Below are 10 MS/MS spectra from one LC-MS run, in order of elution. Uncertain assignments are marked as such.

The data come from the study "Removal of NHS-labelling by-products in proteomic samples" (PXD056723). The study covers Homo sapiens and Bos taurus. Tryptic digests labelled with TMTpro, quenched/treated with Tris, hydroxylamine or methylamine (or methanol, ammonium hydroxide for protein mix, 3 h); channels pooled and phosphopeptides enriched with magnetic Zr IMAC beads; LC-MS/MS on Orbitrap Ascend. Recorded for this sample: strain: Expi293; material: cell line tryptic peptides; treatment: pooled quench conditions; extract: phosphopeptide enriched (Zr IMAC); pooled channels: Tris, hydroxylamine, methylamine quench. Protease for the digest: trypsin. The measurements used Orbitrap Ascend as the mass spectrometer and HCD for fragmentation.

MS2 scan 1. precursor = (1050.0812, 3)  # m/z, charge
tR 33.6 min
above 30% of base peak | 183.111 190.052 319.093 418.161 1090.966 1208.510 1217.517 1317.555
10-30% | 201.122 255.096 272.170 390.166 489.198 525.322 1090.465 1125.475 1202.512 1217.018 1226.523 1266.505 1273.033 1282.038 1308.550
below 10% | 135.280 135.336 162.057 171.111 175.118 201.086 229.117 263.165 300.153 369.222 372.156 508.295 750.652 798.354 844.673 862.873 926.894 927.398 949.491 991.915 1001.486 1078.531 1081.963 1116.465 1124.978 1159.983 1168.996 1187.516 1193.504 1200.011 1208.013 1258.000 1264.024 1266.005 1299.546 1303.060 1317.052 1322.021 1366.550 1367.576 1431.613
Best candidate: [+42.0106]-M[+15.9949]EVAEPSS[+79.9663]PTEEEEEEEEHSAEPRPR
Reliability: very likely, 95%
Fragment ions: 162.057 (a1) | 171.111 (internal VA) | 175.118 (y1) | 190.052 (b1) | 201.086 (internal AE) | 201.122 (internal EV-CO) | 229.117 (internal EV) | 255.096 (b2-CH4SO) | 263.165 (y4++) | 272.170 (y2) | 300.153 (internal EVA) | 319.093 (b2) | 390.166 (a3) | 418.161 (b3) | 489.198 (b4) | 508.295 (y4-NH3) | 525.322 (y4) | 926.894 (y15++) | 927.398 (y15++ M+1) | 949.491 (y8) | 1078.531 (y9) | 1090.465 (y18++) | 1124.978 (y19-H3PO4++) | 1217.018 (y21-H3PO4++) | 1266.005 (y21++) | 1317.052 (y23-H3PO4++) | 1322.021 (y22-NH3++)

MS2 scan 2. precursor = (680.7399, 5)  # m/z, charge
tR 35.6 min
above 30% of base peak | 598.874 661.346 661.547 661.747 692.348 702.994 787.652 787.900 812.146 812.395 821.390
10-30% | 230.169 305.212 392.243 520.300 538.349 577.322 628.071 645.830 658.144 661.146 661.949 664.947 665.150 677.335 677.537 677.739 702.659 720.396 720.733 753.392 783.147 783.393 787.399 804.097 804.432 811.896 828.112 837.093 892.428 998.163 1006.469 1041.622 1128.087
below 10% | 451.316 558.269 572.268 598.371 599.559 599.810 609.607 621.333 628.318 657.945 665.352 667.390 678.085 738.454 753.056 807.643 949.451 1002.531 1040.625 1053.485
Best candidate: [+304.2071]-SQGDEAGGHGEDRPEPLS[+79.9663]PK[+304.2071]ESK[+304.2071]
Reliability: near certain, 99%
Fragment ions: 305.212 (cleaved tag) | 392.243 (b1) | 451.316 (y1) | 520.300 (b2) | 538.349 (y2) | 572.268 (b9++) | 577.322 (b3) | 598.874 (y5++) | 609.607 (b15+++) | 661.146 (precursor-H3PO4^5) | 667.390 (y3) | 677.335 (precursor-NH3^5) | 677.537 (precursor-NH3^5 M+1) | 677.739 (precursor-NH3^5 M+2) | 692.348 (b4) | 738.454 (y8-H3PO4++) | 753.056 (y14+++) | 753.392 (y14+++ M+1) | 821.390 (b5) | 892.428 (b6) | 949.451 (b7) | 1006.469 (b8) | 1053.485 (b18-H3PO4++)

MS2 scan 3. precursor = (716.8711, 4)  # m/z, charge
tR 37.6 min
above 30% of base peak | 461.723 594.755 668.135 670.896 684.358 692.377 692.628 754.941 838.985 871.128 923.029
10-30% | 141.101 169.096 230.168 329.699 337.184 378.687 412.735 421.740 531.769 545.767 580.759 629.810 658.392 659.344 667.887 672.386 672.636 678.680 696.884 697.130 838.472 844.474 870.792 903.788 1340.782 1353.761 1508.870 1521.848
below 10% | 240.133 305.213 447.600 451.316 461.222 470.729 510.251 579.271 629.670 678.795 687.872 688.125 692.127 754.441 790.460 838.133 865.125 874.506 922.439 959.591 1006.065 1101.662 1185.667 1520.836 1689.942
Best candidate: [+304.2071]-QRS[+79.9663]PS[+79.9663]PAPAPAPAAAAGPPTRK[+304.2071]
Reliability: very likely, 90%
Fragment ions: 141.101 (internal PA-CO) | 169.096 (internal PA) | 240.133 (internal APA) | 305.213 (cleaved tag) | 329.699 (b3-H3PO4++) | 337.184 (internal PAPA) | 378.687 (b3++) | 447.600 (y11+++) | 451.316 (y1) | 461.723 (b5-H3PO4++) | 510.251 (b6-H3PO4++) | 545.767 (b7-H3PO4++) | 594.755 (b7++) | 629.810 (b9-H3PO4++) | 658.392 (b3-H3PO4) | 670.896 (y11++) | 678.795 (b9++) | 692.377 (precursor-H3PO4++++) | 692.628 (precursor-H3PO4++++ M+1) | 754.941 (y13++) | 790.460 (y14++) | 838.985 (y15++) | 874.506 (y16++) | 922.439 (b5-H3PO4) | 923.029 (y17++) | 959.591 (y6) | 1006.065 (y19-H3PO4++) | 1101.662 (y8) | 1340.782 (y11) | 1508.870 (y13)

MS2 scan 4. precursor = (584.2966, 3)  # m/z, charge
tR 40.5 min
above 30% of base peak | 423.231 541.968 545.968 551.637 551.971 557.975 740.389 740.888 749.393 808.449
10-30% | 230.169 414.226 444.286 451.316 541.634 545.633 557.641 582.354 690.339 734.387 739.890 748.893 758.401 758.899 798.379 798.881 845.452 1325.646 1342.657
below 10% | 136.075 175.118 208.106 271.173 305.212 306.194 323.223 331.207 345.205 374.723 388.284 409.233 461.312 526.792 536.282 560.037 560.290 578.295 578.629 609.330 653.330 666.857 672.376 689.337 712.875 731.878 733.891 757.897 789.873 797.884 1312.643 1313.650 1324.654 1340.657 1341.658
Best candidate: [+304.2071]-RPMSS[+79.9663]PEMK[+304.2071]
Reliability: very likely, 85%
Could also be: [+304.2071]-RPMS[+79.9663]SPEMK[+304.2071] (long shot, 10%)
These differ only in where the modification sits.
Fragment ions for the leading candidate: 271.173 (b2-NH3++) | 305.212 (cleaved tag) | 345.205 (b3++) | 423.231 (b5-H3PO4++) | 451.316 (y1) | 461.312 (b1) | 536.282 (b7-H3PO4++) | 551.637 (precursor-H3PO4+++) | 551.971 (precursor-H3PO4+++ M+1) | 578.295 (precursor-H2O+++) | 578.629 (precursor-H2O+++ M+1) | 582.354 (y2) | 672.376 (b3-NH3) | 808.449 (y4) | 845.452 (b5-H3PO4)

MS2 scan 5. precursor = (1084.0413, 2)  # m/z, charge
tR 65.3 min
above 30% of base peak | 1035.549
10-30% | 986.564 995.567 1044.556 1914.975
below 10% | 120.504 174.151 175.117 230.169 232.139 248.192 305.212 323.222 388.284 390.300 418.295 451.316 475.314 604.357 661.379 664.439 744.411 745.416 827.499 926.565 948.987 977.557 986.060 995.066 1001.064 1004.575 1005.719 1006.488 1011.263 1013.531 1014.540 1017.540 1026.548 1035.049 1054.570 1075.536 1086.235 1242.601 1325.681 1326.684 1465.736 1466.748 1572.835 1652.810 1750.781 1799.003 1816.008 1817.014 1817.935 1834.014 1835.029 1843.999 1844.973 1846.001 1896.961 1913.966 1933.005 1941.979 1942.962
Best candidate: [+304.2071]-IGEGT[+79.9663]Y[+79.9663]GVVYK[+304.2071]GR
Reliability: very likely, 90%
Fragment ions: 175.117 (y1) | 232.139 (y2) | 305.212 (cleaved tag) | 390.300 (a1) | 418.295 (b1) | 475.314 (b2) | 604.357 (b3) | 661.379 (b4) | 664.439 (y3) | 744.411 (b5-H3PO4) | 827.499 (y4) | 926.565 (y5) | 1035.049 (precursor-H3PO4++) | 1242.601 (b9-H3PO4) | 1325.681 (y8) | 1326.684 (y8 M+1) | 1465.736 (y10-H3PO4) | 1466.748 (y10-H3PO4 M+1)

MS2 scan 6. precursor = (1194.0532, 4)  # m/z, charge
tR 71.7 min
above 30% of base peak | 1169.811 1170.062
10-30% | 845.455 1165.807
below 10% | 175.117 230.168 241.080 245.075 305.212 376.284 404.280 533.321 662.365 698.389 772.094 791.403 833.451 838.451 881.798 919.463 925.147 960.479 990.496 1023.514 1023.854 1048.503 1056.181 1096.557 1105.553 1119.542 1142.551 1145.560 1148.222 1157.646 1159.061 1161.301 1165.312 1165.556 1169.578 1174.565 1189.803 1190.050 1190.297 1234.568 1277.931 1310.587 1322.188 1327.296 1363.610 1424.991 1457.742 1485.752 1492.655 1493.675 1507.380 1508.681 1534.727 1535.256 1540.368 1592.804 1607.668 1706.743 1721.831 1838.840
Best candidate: [+304.2071]-VEEEQEADEEDVSEEEAES[+79.9663]K[+304.2071]EGTNK[+304.2071]DFPQNAIR
Reliability: toss-up, 40%
Could also be: [+304.2071]-VEEEQEADEEDVS[+79.9663]EEEAESK[+304.2071]EGTNK[+304.2071]DFPQNAIR (toss-up, 40%); [+304.2071]-VEEEQEADEEDVSEEEAESK[+304.2071]EGT[+79.9663]NK[+304.2071]DFPQNAIR (long shot, 20%)
These differ only in where the modification sits.
Fragment ions for the leading candidate: 175.117 (y1) | 305.212 (cleaved tag) | 376.284 (a1) | 404.280 (b1) | 533.321 (b2) | 662.365 (b3) | 698.389 (y6) | 791.403 (b4) | 845.455 (y7) | 919.463 (b5) | 960.479 (y8) | 1048.503 (b6) | 1056.181 (y22+++) | 1119.542 (b7) | 1189.803 (precursor-NH3++++) | 1190.050 (precursor-NH3++++ M+1) | 1190.297 (precursor-NH3++++ M+2) | 1234.568 (b8) | 1363.610 (b9) | 1492.655 (b10) | 1607.668 (b11) | 1706.743 (b12)

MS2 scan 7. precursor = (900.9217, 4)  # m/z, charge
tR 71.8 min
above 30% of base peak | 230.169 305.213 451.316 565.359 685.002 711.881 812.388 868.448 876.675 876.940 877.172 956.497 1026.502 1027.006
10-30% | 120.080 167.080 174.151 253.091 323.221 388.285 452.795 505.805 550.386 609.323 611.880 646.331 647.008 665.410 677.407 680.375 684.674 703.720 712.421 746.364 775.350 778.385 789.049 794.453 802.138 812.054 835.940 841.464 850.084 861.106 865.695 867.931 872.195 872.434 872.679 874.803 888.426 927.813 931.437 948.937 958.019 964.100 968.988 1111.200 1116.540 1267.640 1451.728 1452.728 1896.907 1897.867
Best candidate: [+304.2071]-SQEEPK[+304.2071]DTFEHDPSES[+79.9663]IDEFNK[+304.2071]
Reliability: toss-up, 60%
Could also be: [+304.2071]-SQEEPK[+304.2071]DTFEHDPS[+79.9663]ESIDEFNK[+304.2071] (long shot, 35%)
These differ only in where the modification sits.
Fragment ions for the leading candidate: 120.080 (F immonium) | 305.213 (cleaved tag) | 451.316 (y1) | 565.359 (y2) | 646.331 (b11+++) | 684.674 (b12+++) | 685.002 (b12+++ M+1) | 711.881 (b7++) | 712.421 (y3) | 775.350 (y10++) | 778.385 (b4) | 789.049 (b15+++) | 835.940 (b9++) | 841.464 (y4) | 956.497 (y5) | 968.988 (b11++) | 1026.502 (b12++) | 1027.006 (b12++ M+1) | 1267.640 (y8-H3PO4) | 1451.728 (y10-H3PO4) | 1452.728 (y10-H3PO4 M+1)

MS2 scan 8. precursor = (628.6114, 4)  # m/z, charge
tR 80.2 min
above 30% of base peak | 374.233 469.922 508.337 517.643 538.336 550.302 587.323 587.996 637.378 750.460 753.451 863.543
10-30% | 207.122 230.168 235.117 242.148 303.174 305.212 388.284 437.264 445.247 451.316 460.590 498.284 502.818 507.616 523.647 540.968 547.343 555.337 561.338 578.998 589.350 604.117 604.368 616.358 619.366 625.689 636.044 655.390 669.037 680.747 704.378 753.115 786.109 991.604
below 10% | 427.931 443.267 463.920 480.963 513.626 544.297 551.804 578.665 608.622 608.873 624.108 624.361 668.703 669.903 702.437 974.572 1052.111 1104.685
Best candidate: [+304.2071]-S[+79.9663]PTK[+304.2071]APHLQLIEGK[+304.2071]
Reliability: near certain, 99%
Fragment ions: 207.122 (internal PH-CO) | 235.117 (internal PH) | 242.148 (internal LQ) | 305.212 (cleaved tag) | 451.316 (y1) | 469.922 (b7+++) | 502.818 (b4-H3PO4++) | 507.616 (b8+++) | 508.337 (y2) | 538.336 (b5-H3PO4++) | 550.302 (b9+++) | 551.804 (b4++) | 587.323 (b5++) | 587.996 (b10+++) | 604.117 (precursor-H3PO4++++) | 604.368 (precursor-H3PO4++++ M+1) | 619.366 (y3-H2O) | 624.108 (precursor-H2O++++) | 624.361 (precursor-NH3++++) | 625.689 (b11+++) | 637.378 (y3) | 655.390 (b7-H3PO4++) | 668.703 (b12+++) | 669.037 (b12+++ M+1) | 669.903 (y9++) | 680.747 (y13+++) | 702.437 (internal PTK[+304.2071]A) | 704.378 (b7++) | 750.460 (y4) | 863.543 (y5) | 974.572 (y6-NH3) | 991.604 (y6) | 1104.685 (y7)

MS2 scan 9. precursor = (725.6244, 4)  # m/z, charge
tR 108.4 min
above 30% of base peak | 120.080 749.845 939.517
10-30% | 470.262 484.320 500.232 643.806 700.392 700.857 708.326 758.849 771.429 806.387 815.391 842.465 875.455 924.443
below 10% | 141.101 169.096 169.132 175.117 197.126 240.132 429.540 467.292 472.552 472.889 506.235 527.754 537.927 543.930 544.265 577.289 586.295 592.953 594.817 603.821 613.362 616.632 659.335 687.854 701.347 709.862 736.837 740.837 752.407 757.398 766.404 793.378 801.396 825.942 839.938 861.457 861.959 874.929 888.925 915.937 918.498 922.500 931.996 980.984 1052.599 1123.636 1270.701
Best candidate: [+304.2071]-RRGSSGS[+79.9663]VDETLFALPAASEPVIR
Reliability: toss-up, 40%
Could also be: [+304.2071]-RRGSS[+79.9663]GSVDETLFALPAASEPVIR (long shot, 35%); [+304.2071]-RRGS[+79.9663]SGSVDETLFALPAASEPVIR (long shot, 25%)
These differ only in where the modification sits.
Fragment ions for the leading candidate: 120.080 (F immonium) | 141.101 (internal PA-CO) | 169.096 (internal PA) | 169.132 (internal PV-CO) | 175.117 (y1) | 197.126 (internal PV) | 240.132 (internal PAA) | 429.540 (b9+++) | 467.292 (y4-NH3) | 470.262 (y9++) | 472.552 (b10+++) | 472.889 (b10+++ M+1) | 484.320 (y4) | 506.235 (b11+++) | 527.754 (b7-H2O++) | 543.930 (b12+++) | 544.265 (b12+++ M+1) | 577.289 (b8-H2O++) | 586.295 (b8++) | 592.953 (b13+++) | 594.817 (b9-H3PO4++) | 613.362 (y5) | 616.632 (b14+++) | 643.806 (b9++) | 659.335 (b10-H3PO4++) | 700.392 (y6) | 708.326 (b10++) | 709.862 (b11-H3PO4++) | 749.845 (b11-H2O++) | 758.849 (b11++) | 766.404 (b12-H3PO4++) | 771.429 (y7) | 806.387 (b12-H2O++) | 815.391 (b12++) | 839.938 (b13-H3PO4++) | 842.465 (y8) | 875.455 (b14-H3PO4++) | 888.925 (b13++) | 915.937 (b14-NH3++) | 924.443 (b14++) | 931.996 (b15-H3PO4++) | 939.517 (y9) | 980.984 (b15++) | 1052.599 (y10) | 1123.636 (y11) | 1270.701 (y12)

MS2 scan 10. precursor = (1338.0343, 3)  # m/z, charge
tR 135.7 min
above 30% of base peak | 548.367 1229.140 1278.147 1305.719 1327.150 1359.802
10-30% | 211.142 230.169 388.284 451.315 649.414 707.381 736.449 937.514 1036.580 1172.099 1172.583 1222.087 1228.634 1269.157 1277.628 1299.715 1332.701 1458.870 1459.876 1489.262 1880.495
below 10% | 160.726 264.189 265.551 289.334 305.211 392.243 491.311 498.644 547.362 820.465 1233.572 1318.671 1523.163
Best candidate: [+304.2071]-SVSEINS[+79.9663]DDELSGK[+304.2071]GYALVPIIVNSSTPK[+304.2071]
Reliability: very likely, 95%
Fragment ions: 211.142 (internal PI) | 305.211 (cleaved tag) | 392.243 (b1) | 451.315 (y1) | 491.311 (b2) | 548.367 (y2) | 649.414 (y3) | 707.381 (b4) | 736.449 (y4) | 820.465 (b5) | 937.514 (y6) | 1036.580 (y7) | 1172.099 (b17-H3PO4++) | 1228.634 (b18-H3PO4++) | 1229.140 (b18-H3PO4++ M+1) | 1233.572 (b9-H3PO4) | 1277.628 (b18++) | 1327.150 (b19++) | 1359.802 (y10) | 1458.870 (y11) | 1459.876 (y11 M+1)